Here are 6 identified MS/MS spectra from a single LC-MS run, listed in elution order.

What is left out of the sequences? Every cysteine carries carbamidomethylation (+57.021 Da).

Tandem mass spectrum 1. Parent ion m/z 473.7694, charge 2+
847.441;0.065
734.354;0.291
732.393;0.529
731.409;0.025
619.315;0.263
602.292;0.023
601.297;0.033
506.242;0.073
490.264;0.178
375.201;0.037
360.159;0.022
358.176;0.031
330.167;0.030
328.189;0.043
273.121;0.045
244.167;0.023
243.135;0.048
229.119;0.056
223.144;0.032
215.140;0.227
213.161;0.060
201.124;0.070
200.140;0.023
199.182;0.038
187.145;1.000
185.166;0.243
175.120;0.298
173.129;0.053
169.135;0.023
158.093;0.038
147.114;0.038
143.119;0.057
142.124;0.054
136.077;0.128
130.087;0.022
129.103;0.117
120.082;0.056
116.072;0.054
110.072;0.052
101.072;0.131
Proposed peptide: TILESLDR - 90%
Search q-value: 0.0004
Protein match: Protein transport protein SEC24 (SEC24, Q5AQ76)
Neutral mass: 945.524 Da
Stretches of unproven order: T1-I2, L3-E4, S5-D7
Matched peaks:
y1	175.120
y4	490.264
y6	732.393
b2	215.140
y1-NH3	158.093
y2-NH3	273.121
y5-H2O	601.297
a2	187.145
internal SL-CO	173.129
internal SL	201.124
internal LD	229.119
internal LE	243.135
internal LES	330.167
Further peaks fit a co-eluting peptide: VLDLMAER (2+, m/z 473.76): b2 213.161, b3 328.189, y3 375.201, y4 506.242, y6 734.354, y7 847.441

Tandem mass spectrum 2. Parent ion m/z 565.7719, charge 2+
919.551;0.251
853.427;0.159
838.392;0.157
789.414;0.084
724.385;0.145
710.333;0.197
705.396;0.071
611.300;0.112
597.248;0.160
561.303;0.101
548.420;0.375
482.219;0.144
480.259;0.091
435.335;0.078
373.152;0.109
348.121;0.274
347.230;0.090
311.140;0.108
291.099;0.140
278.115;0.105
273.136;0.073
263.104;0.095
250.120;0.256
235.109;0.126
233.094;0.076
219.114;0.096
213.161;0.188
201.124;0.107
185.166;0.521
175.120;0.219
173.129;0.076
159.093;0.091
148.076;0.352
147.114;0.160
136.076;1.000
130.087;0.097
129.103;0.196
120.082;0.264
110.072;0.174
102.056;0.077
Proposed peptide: NYELMTFGR - 99%
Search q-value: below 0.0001
Protein match: DNA mismatch repair protein HSM3 (HSM3, Q59PP0)
Neutral mass: 1129.529 Da
Stretches of unproven order: N1-Y2, T6-G8
Matched peaks:
y1	175.120
y4	480.259
y5	611.300
y6	724.385
y7	853.427
b2	278.115
a2	250.120
immonium E	102.056
immonium F	120.082
immonium Y	136.076

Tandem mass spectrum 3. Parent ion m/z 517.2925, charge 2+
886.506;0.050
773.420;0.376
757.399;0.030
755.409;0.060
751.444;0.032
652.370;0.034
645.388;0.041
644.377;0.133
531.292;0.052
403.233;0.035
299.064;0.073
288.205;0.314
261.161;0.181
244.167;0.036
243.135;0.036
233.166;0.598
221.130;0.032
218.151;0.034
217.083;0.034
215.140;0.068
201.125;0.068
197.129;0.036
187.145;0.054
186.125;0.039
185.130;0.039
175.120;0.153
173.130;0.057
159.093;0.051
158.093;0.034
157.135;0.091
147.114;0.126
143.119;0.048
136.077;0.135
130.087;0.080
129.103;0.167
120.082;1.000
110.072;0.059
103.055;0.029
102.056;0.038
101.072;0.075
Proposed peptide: FIELQDLR - 99%
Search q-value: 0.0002
Protein match: rRNA methyltransferase 1, mitochondrial (CAALFM_C204820WA, A0A1D8PHA0)
Neutral mass: 1032.570 Da
Stretches of unproven order: none
Matched peaks:
y1	175.120
y2	288.205
y3	403.233
y4	531.292
y5	644.377
y6	773.420
y7	886.506
b2	261.161
y1-NH3	158.093
y6-H2O	755.409
a2	233.166
internal IE-CO	215.140
internal IE	243.135
immonium Q	101.072
immonium E	102.056
immonium F	120.082

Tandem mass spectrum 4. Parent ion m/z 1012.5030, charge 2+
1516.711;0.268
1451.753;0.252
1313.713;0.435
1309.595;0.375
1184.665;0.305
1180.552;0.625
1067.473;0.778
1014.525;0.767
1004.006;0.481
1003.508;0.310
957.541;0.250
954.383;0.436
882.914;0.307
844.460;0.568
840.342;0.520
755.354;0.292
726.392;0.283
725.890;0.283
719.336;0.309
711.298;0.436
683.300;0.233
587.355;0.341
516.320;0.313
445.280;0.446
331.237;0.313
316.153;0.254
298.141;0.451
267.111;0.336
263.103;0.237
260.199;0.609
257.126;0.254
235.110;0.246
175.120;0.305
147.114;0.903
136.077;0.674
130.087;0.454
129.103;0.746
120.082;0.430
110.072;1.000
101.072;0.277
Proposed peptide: DSIEEHENLIEQAANALK - 99%
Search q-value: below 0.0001
Protein match: Uncharacterized protein (CAALFM_C700350CA, A0A1D8PQJ8)
Neutral mass: 2022.991 Da
Stretches of unproven order: D1-I3
Matched peaks:
y1	147.114
y2	260.199
y3	331.237
y4	445.280
y5	516.320
y6	587.355
y8	844.460
y9	957.541
y11	1184.665
y12	1313.713
y13++	725.890
b3	316.153
b6	711.298
b7	840.342
b8	954.383
b9	1067.473
b10	1180.552
b11	1309.595
b12++	719.336
b16++	882.914
y1-H2O	129.103
y1-NH3	130.087
b3-H2O	298.141
a6	683.300
parent-H2O++	1003.508
parent-NH3++	1004.006
internal AAN	257.126
internal EH	267.111
immonium Q	101.072
immonium H	110.072
y13++ M+1	726.392

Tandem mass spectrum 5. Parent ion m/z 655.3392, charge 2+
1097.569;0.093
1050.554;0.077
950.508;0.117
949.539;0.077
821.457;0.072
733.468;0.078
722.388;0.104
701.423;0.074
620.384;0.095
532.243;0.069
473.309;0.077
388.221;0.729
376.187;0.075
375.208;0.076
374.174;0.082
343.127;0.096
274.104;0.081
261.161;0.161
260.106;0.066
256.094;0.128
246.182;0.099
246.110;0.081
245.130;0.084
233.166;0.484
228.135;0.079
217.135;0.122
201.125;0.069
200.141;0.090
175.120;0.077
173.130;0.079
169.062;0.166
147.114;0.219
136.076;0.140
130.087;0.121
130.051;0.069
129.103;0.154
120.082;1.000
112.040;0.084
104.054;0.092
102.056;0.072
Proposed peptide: [Acetyl]-SGSSSELFNLVK - 99%
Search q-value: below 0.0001
Protein match: Mitochondrial 37S ribosomal protein MRP51 (CAALFM_C204790CA, A0A1D8PH91)
Neutral mass: 1308.664 Da
Stretches of unproven order: G2-S3, S5-E6, N9-L10
Matched peaks:
y1	147.114
y2	246.182
y4	473.309
y5	620.384
y6	733.468
y8	949.539
b1	130.051
b3	274.104
y1-H2O	129.103
y1-NH3	130.087
b2-H2O	169.062
b3-H2O	256.094
b4-H2O	343.127
a1	102.056
a3	246.110
internal NL-CO	200.141
internal NL	228.135
immonium F	120.082
Further peaks fit a co-eluting peptide: FLDSFSLIPGSK (2+, m/z 655.86): b2 261.161, b3 376.187, y4 388.221, y7 701.423, y10 1050.554

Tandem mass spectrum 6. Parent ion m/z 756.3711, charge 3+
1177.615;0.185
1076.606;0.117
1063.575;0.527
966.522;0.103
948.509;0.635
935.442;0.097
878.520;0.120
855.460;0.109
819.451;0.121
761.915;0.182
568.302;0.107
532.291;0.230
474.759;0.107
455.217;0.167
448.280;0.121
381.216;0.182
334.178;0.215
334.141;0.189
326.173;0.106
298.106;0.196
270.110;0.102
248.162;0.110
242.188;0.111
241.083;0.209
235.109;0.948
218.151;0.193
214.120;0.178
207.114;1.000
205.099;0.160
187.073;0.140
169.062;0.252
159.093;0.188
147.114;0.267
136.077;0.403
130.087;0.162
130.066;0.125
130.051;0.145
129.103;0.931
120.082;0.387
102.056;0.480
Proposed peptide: EGEENWGFELKPLDEIYAK - 90%
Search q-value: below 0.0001
Protein match: Nuo1p (NUO1, A0A1D8PU10)
Neutral mass: 2266.091 Da
Stretches of unproven order: E1-G2, E3-W6, G7-L10, P12-I16
Matched peaks:
y1	147.114
y2	218.151
y3	381.216
y8	948.509
y8++	474.759
y9	1076.606
y13++	761.915
b2	187.073
y1-H2O	129.103
y1-NH3	130.087
b2-H2O	169.062
b3-H2O	298.106
b16-NH3++	935.442
a1	102.056
internal PLD	326.173
internal GFE	334.141
internal PLDE	455.217
internal PLDEI	568.302
immonium F	120.082
immonium Y	136.077
immonium W	159.093
Further peaks fit a co-eluting peptide: SFVNPFEELTVTK (2+, m/z 755.90): b2 235.109, y2 248.162, b3 334.178, y4 448.280, y7 819.451, y8 966.522, y9 1063.575, y10 1177.615

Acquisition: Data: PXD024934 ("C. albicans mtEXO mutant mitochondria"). This one is from Candida albicans. Protein digestion was performed with trypsin. The mass spectrometer used was LTQ Orbitrap Elite, with HCD as the fragmentation method.